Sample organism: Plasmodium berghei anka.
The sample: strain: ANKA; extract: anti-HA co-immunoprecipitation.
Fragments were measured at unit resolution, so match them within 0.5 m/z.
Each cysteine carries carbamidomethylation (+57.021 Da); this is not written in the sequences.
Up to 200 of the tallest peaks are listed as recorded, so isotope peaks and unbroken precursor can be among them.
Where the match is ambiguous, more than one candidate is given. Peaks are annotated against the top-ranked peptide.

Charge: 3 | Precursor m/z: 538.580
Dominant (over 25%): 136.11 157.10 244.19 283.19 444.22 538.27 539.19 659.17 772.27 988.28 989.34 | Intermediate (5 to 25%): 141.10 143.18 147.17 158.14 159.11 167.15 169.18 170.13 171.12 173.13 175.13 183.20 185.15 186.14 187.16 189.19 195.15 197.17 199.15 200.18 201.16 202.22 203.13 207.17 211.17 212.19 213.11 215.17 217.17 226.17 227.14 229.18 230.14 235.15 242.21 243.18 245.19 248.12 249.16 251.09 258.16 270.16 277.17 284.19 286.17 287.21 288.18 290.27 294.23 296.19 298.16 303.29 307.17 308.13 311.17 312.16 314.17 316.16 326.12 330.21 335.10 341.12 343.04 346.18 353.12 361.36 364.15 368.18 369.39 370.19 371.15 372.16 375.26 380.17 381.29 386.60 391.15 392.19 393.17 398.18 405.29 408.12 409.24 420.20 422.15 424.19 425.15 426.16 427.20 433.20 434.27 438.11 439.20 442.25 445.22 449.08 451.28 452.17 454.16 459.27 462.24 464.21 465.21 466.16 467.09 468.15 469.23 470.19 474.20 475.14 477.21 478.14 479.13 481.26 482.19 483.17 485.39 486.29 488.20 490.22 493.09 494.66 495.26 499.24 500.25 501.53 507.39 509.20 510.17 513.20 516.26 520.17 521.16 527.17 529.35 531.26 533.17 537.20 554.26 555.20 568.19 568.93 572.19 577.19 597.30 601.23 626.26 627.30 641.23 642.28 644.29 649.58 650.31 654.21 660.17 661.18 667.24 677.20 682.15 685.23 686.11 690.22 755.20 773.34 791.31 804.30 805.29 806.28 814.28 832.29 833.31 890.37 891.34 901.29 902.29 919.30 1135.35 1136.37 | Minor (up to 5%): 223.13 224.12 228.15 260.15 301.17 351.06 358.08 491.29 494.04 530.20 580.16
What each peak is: y2 (307.17); y3 (444.22); y4 (572.19); y5 (659.17); y6 (772.27); y7 (901.29); y7+++ (301.17); y8 (988.28); y9 (1135.35); b2 (203.13); b3 (316.16); b4 (479.13); b5 (626.26); a2 (175.13); y5++ or y8+++ (330.21); Imm-Y (136.11); y3 isotope (445.22); y5 isotope (660.17); y6 isotope (773.34); y7 isotope (902.29); y8 isotope (989.34); y9 isotope (1136.37)
Interpretation: SDIYFSEISQHCK 99%
Mods: only the fixed ones; Molecular formula: C70H104N18O24S; Calculated mass: 1612.7192 Da; Explained intensity: 22%; Cleavages seen: 10 of 12; Precursor neutral mass: 1612.718 Da; Residues whose order the peaks leave open: S1-D2, C12-K13